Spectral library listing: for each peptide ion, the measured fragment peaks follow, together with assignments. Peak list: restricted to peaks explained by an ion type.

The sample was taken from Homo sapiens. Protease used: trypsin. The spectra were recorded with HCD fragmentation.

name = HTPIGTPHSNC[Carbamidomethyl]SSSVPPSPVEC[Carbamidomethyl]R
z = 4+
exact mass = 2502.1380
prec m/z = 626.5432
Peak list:
1) (110.0717) 135 <imm. H>
2) (157.0972) 30 <internal PS-CO>
3) (175.1187) 21 <y1>
4) (185.0919) 41 <internal PS>
5) (195.1125) 35 <internal PP>
6) (197.1284) 15 <internal VP>
7) (211.1185) 46 <a2>
8) (239.1138) 448 <b2>
9) (282.1446) 81 <internal PPS>
10) (330.6604) 126 <y5²⁺>
11) (335.1501) 60 <y2>
12) (365.1714) 45 <y6-H2O²⁺>
13) (374.1775) 23 <y6²⁺>
14) (422.7021) 110 <y7²⁺>
15) (449.2457) 20 <b4>
16) (462.2259) 49 <y8-H2O²⁺>
17) (464.1934) 35 <y3>
18) (471.2290) 999 <y8²⁺>
19) (563.2582) 29 <y4>
20) (589.3104) 25 <b6-H2O>
21) (592.7657) 20 <b11-H2O²⁺>
22) (601.7725) 31 <b11²⁺>
23) (607.3118) 28 <internal PPSPVE>
24) (636.2805) 26 <b12-H2O²⁺>
25) (645.2879) 26 <b12²⁺>
26) (660.3135) 170 <y5>
27) (679.7995) 44 <b13-H2O²⁺>
28) (688.8014) 29 <b13²⁺>
29) (723.3145) 207 <b14-H2O²⁺>
30) (732.3229) 62 <b14²⁺>
31) (747.3452) 83 <y6>
32) (772.8494) 95 <b15-H2O²⁺>
33) (781.8540) 33 <b15²⁺>
34) (826.3875) 30 <y7-H2O>
35) (827.3773) 16 <y7-NH3>
36) (844.3978) 294 <y7>
37) (923.4313) 17 <y8-H2O>
38) (941.4511) 191 <y8>
END
Chance of being right: 99%

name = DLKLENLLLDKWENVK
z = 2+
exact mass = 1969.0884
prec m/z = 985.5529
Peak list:
1) (129.1019) 999 <y1-H2O>
2) (130.0858) 79 <y1-NH3>
3) (147.1126) 155 <y1>
4) (159.0909) 108 <imm. W>
5) (201.1224) 116 <a2>
6) (246.1803) 107 <y2>
7) (339.2020) 41 <b3-H2O>
8) (357.2111) 102 <b3>
9) (360.2223) 145 <y3>
10) (452.2883) 138 <b4-H2O>
11) (470.2990) 258 <b4>
12) (489.2648) 106 <y4>
13) (599.3436) 158 <b5>
14) (675.3472) 179 <y5>
15) (803.4379) 225 <y6>
16) (826.4641) 83 <b7>
17) (871.4959) 131 <y14²⁺>
18) (918.4672) 199 <y7>
19) (928.0270) 79 <y15²⁺>
20) (928.5319) 103 <y15²⁺+i>
21) (939.5449) 103 <b8>
22) (976.5320) 278 <precursor-H2O²⁺>
23) (1031.5569) 189 <y8>
24) (1144.6383) 275 <y9>
25) (1167.6470) 98 <b10>
26) (1257.7123) 80 <y10>
27) (1371.7415) 145 <y11>
28) (1500.8103) 166 <y12>
END
Chance of being right: 99%

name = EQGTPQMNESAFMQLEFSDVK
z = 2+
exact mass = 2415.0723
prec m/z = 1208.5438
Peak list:
1) (120.0812) 119 <imm. F>
2) (129.1025) 128 <y1-H2O>
3) (130.0865) 78 <y1-NH3>
4) (131.0820) 191 <internal GT-CO>
5) (147.1129) 229 <y1>
6) (159.0770) 123 <internal GT>
7) (198.1243) 130 <internal PQ-CO>
8) (226.1190) 999 <internal PQ>
9) (240.0983) 427 <b2-H2O>
10) (246.1817) 457 <y2>
11) (258.1090) 196 <b2>
12) (297.1197) 314 <b3-H2O>
13) (315.1298) 118 <b3>
14) (357.1595) 291 <internal PQM>
15) (361.2095) 120 <y3>
16) (398.1676) 488 <b4-H2O>
17) (416.1784) 115 <b4>
18) (448.2411) 358 <y4>
19) (471.2027) 218 <internal PQMN>
20) (495.2210) 75 <b5-H2O>
21) (595.3095) 583 <y5>
22) (600.2443) 347 <internal PQMNE>
23) (623.2806) 155 <b6-H2O>
24) (687.2764) 84 <internal PQMNES>
25) (724.3521) 476 <y6>
26) (754.3187) 177 <b7-H2O>
27) (837.4349) 353 <y7>
28) (948.4694) 119 <y8-NH3>
29) (965.4965) 299 <y8>
30) (991.9519) 110 <y17-H2O²⁺>
31) (992.4521) 205 <y17-NH3²⁺>
32) (997.4031) 85 <b9-H2O>
33) (1000.9592) 796 <y17²⁺>
34) (1096.5350) 442 <y9>
35) (1243.6053) 474 <y10>
36) (1314.6417) 285 <y11>
37) (1401.6748) 569 <y12>
38) (1530.7229) 278 <y13>
39) (1644.7601) 352 <y14>
40) (1775.7988) 306 <y15>
41) (2000.9163) 319 <y17>
END
Chance of being right: 99%

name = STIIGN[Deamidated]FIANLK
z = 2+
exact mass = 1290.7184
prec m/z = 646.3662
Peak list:
1) (120.0812) 52 <imm. F>
2) (129.1027) 15 <y1-H2O>
3) (130.0864) 17 <y1-NH3>
4) (147.1127) 41 <y1>
5) (161.0922) 76 <a2>
6) (171.0763) 167 <b2-H2O>
7) (186.0873) 17 <internal AN>
8) (189.0868) 144 <b2>
9) (199.1803) 232 <internal II-CO>
10) (215.1393) 15 <internal TI>
11) (227.1754) 77 <internal II>
12) (233.1645) 32 <internal FI-CO>
13) (260.1965) 59 <y2>
14) (261.1585) 18 <internal FI>
15) (284.1601) 999 <b3-H2O>
16) (286.1392) 34 <internal IGN[Deamidated]>
17) (299.1714) 42 <internal IAN>
18) (302.1703) 210 <b3>
19) (320.1232) 52 <internal GN[Deamidated]F>
20) (357.2130) 47 <y3-NH3>
21) (374.2387) 151 <y3>
22) (387.2600) 35 <a4>
23) (415.2513) 17 <b4>
24) (428.2505) 38 <y4-NH3>
25) (433.2070) 43 <internal IGN[Deamidated]F>
26) (445.2765) 263 <y4>
27) (558.3614) 97 <y5>
28) (705.4282) 172 <y6>
29) (820.4564) 92 <y7>
30) (860.4568) 37 <y8-NH3>
31) (877.4778) 592 <y8>
32) (990.5640) 314 <y9>
33) (1103.6362) 32 <y10>
END
Chance of being right: 99%

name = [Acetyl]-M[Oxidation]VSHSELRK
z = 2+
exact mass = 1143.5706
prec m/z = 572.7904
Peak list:
1) (110.0714) 113 <imm. H>
2) (129.1016) 22 <y1-H2O>
3) (190.0527) 577 <b1>
4) (197.1031) 30 <internal SH-CO>
5) (225.0970) 113 <internal SH>
6) (225.1219) 45 <b2-CH4SO>
7) (289.1196) 54 <b2>
8) (303.2139) 29 <y2>
9) (376.1530) 25 <b3>
10) (385.2187) 189 <y6²⁺>
11) (416.2971) 173 <y3>
12) (419.7296) 35 <y7-H2O²⁺>
13) (428.7343) 279 <y7²⁺>
14) (449.2118) 33 <b4-CH4SO>
15) (469.2623) 28 <y8-H2O²⁺>
16) (478.2665) 101 <y8²⁺>
17) (540.7906) 999 <precursor-CH4SO²⁺>
18) (545.3386) 129 <y4>
19) (563.7872) 50 <precursor-H2O²⁺>
20) (564.2867) 53 <precursor-H2O²⁺+i>
21) (614.3605) 27 <y5-H2O>
22) (615.3480) 27 <y5-NH3>
23) (632.3702) 408 <y5>
24) (769.4258) 328 <y6>
25) (856.4611) 299 <y7>
26) (955.5279) 137 <y8>
END
Chance of being right: 99%

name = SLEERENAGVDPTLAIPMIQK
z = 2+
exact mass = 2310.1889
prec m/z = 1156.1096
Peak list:
1) (229.1018) 46 <internal PM>
2) (257.1629) 35 <y2-H2O>
3) (275.1738) 85 <y2>
4) (342.1855) 31 <internal IPM>
5) (372.1553) 31 <internal ENAG>
6) (388.2597) 44 <y3>
7) (471.2334) 40 <internal RENA>
8) (616.3533) 784 <y5>
9) (729.4373) 112 <y6>
10) (791.8924) 50 <b15²⁺>
11) (800.4727) 87 <y7>
12) (848.9591) 110 <y16²⁺>
13) (991.5285) 50 <y18²⁺>
14) (1085.5337) 38 <b10>
15) (1111.6648) 822 <y10>
16) (1147.5801) 196 <precursor-NH3²⁺>
17) (1200.5574) 999 <b11>
18) (1226.6890) 113 <y11>
19) (1398.6525) 37 <b13>
20) (1582.7943) 83 <b15>
21) (1695.8743) 415 <b16>
22) (1696.8796) 490 <y16>
END
Chance of being right: 99%